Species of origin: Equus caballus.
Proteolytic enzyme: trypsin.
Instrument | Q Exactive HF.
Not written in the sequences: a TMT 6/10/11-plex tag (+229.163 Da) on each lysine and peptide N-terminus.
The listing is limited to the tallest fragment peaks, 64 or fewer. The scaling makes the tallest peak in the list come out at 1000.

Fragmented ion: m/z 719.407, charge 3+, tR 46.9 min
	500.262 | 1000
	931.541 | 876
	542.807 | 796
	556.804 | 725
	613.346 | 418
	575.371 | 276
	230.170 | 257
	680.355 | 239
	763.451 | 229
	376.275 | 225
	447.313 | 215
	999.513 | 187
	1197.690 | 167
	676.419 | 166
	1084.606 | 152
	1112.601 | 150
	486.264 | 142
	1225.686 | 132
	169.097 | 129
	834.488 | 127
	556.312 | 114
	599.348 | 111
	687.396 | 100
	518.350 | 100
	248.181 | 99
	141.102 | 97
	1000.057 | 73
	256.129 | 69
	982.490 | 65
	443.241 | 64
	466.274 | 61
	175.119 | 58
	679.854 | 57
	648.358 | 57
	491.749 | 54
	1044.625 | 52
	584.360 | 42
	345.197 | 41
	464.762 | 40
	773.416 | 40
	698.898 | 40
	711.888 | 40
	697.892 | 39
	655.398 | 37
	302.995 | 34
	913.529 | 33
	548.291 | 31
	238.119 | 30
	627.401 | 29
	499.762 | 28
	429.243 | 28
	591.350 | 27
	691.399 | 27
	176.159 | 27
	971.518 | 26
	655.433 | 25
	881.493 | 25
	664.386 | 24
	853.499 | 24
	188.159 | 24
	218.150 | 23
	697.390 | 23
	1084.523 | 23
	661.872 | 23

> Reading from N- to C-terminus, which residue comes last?
Lysine, written K.

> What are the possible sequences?
DGRGAAQNIIPASTGAAK (prob. 99%)

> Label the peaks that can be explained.
y1 +K = 376.275; y2 +A = 447.313; y3 +A = 518.350; y4 +G = 575.371; y5 +T = 676.419; y6 +S = 763.451; y7 +A = 834.488; y8 +P = 931.541; y8(2+) = 466.274; y9 +I = 1044.625; b1 +D = 345.197; b7(2+) = 443.241; b8 +N = 999.513; b8(2+) = 500.262; b9 +I = 1112.601; b9(2+) = 556.804; b10 +I = 1225.686; b10(2+) = 613.346; b11(2+) +P = 661.872; b12(2+) +A = 697.390; y8-H2O = 913.529; y12-H2O(2+) = 691.399; b8-NH3 = 982.490; b8-NH3(2+) = 491.749; b9-NH3(2+) = 548.291; a8 = 971.518; a9 = 1084.606; a10 = 1197.690; internal-PA-CO = 141.102; internal-PA = 169.097; internal-PAS-H2O = 238.119; internal-PAS = 256.129; cleaved tag = 230.170; b12(2+) 13C = 697.892

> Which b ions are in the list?
b1, b7, b8, b9, b10, b11 and b12.

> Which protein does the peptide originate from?
Glyceraldehyde-3-phosphate dehydrogenase (GAPDH, F6YV40), residues 227 to 244 (not unique: other genes encoding it, 6).